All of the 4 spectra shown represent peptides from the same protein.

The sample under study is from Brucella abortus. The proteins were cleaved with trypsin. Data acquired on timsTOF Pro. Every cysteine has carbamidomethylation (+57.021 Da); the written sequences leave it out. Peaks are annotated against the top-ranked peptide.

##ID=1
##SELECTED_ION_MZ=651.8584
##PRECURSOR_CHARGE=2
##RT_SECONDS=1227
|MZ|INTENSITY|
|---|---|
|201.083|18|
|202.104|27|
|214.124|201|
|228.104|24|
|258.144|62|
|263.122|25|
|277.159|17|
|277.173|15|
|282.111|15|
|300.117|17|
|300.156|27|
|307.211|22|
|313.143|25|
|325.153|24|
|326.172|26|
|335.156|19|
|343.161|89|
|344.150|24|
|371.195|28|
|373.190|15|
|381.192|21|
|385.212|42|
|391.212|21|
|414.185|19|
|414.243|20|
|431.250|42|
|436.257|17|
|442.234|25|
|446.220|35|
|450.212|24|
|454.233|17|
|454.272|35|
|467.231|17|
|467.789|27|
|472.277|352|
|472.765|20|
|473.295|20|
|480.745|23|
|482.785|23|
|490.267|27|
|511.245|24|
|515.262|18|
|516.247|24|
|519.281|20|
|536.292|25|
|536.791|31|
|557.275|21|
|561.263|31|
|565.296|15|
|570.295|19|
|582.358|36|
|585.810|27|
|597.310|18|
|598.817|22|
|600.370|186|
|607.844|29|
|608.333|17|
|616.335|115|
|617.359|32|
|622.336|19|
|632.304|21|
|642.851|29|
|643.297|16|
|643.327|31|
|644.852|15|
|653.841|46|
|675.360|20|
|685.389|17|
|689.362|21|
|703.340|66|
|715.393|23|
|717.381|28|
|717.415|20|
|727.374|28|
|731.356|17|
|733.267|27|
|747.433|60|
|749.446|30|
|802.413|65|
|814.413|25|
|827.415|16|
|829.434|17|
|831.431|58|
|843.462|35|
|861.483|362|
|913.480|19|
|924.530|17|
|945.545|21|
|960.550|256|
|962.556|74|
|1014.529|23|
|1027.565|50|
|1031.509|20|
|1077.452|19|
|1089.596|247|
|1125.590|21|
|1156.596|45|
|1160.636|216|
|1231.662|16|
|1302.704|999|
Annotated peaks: 472.277: y4 | 600.370: y5 | 747.433: y6 | 861.483: y7 | 431.250: y7^2 | 960.550: y8 | 1089.596: y9 | 1160.636: y10 | 1231.662: y11 | 616.335: y11^2 | 343.161: b4 | 442.234: b5 | 703.340: b7 | 831.431: b8 | 1027.565: b10 | 1156.596: b11 | 258.144: y2-H2O | 454.272: y4-H2O | 582.358: y5-H2O | 843.462: y7-H2O | 536.292: y9-H2O^2 | 536.791: y9-NH3^2 | 325.153: b4-H2O | 814.413: b8-NH3 | 570.295: b11-NH3^2 | 642.851: prec-H2O^2 | 1302.704: prec | 300.156: AEV internal | 326.172: PVE internal | 371.195: AAEV internal
Best candidate: AAAEVNFKPVEK
Confidence: 0.99

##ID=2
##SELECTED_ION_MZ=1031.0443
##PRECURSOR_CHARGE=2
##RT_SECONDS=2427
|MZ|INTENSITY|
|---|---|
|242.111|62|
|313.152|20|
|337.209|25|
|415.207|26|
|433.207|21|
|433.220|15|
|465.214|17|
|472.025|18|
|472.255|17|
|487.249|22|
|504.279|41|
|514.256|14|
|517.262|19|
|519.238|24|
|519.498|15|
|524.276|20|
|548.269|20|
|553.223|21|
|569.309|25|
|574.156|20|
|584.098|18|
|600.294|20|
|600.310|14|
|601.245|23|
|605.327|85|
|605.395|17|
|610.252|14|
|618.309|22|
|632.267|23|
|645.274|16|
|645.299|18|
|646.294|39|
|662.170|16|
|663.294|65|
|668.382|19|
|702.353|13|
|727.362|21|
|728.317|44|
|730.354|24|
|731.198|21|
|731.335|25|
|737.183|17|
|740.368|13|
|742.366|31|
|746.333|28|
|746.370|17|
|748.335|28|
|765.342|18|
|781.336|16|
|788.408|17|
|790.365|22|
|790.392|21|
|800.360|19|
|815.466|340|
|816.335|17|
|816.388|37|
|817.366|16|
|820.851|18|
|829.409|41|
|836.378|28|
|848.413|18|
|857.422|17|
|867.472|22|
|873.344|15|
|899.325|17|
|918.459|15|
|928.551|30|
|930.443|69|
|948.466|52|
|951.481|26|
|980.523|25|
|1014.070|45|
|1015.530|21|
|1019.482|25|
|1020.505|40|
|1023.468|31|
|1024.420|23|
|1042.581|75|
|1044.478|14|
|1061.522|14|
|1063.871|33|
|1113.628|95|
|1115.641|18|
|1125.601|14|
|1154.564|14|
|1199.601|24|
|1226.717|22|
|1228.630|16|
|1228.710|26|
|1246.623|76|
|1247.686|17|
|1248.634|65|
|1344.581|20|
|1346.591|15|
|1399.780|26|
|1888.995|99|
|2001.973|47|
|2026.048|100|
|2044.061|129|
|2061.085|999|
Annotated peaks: 504.279: y4 | 605.327: y5 | 815.466: y7 | 928.551: y8 | 1042.581: y9 | 1113.628: y10 | 1226.717: y11 | 1888.995: y19 | 980.523: y20^2 | 519.238: b6 | 663.294: b8 | 948.466: b11 | 1019.482: b12 | 1246.623: b14 | 487.249: y4-NH3 | 242.111: b3-H2O | 313.152: b4-H2O | 645.274: b8-H2O | 746.333: b9-H2O | 817.366: b10-H2O | 930.443: b11-H2O | 1228.630: b14-H2O | 2061.085: prec
Best candidate: TASATSGSTALANIPLTSIER
Confidence: 0.99

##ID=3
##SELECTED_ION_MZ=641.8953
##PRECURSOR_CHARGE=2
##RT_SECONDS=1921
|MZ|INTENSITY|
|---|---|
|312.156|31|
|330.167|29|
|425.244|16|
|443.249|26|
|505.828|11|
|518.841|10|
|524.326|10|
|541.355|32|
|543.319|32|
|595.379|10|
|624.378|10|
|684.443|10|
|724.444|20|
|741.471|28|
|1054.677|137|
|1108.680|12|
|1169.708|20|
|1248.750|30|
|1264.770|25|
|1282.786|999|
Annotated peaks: 541.355: y4 | 741.471: y6 | 1054.677: y9 | 1169.708: y10 | 330.167: b3 | 443.249: b4 | 1108.680: b10 | 524.326: y4-NH3 | 724.444: y6-NH3 | 518.841: y9-H2O^2 | 312.156: b3-H2O | 425.244: b4-H2O | 1282.786: prec
Best candidate: LDTIVVTPLRR
Confidence: 0.99

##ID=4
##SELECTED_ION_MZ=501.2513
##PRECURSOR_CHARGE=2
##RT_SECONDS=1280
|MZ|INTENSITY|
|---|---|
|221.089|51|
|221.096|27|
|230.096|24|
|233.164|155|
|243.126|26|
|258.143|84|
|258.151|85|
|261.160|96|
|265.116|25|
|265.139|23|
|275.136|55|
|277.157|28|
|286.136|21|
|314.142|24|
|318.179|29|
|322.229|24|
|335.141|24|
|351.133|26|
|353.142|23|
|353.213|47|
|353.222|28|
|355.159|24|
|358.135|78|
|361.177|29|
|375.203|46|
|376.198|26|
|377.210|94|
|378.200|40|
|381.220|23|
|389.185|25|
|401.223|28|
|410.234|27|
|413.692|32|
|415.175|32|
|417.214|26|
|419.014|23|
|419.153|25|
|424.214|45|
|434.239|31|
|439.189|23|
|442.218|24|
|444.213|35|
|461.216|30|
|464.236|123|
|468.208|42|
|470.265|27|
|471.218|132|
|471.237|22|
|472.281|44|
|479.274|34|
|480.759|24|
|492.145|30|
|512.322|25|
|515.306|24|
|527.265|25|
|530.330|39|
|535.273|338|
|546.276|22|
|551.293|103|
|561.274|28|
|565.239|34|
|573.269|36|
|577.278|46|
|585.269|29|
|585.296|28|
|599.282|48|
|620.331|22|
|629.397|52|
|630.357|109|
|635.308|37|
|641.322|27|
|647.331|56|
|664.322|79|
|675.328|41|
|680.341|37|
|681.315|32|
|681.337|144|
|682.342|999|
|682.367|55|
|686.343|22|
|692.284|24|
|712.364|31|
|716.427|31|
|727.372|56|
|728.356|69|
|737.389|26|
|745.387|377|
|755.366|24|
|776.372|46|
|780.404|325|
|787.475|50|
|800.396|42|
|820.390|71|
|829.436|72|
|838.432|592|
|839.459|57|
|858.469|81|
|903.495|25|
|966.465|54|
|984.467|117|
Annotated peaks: 464.236: y4 | 535.273: y5 | 682.342: y6 | 838.432: y8 | 221.089: b2 | 258.143: y2-H2O | 318.179: VFA internal | 375.203: GVFA internal
Best candidate: YGVFASTEK
Confidence: 0.99

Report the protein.
Heme transporter BhuA (BruAb1_1345, Q57CF7).

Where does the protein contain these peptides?
LDTIVVTPLRR (35-45), TASATSGSTALANIPLTSIER (115-135), YGVFASTEK (321-329), AAAEVNFKPVEK (533-544).

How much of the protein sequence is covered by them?
They cover 53 of 620 residues (9%).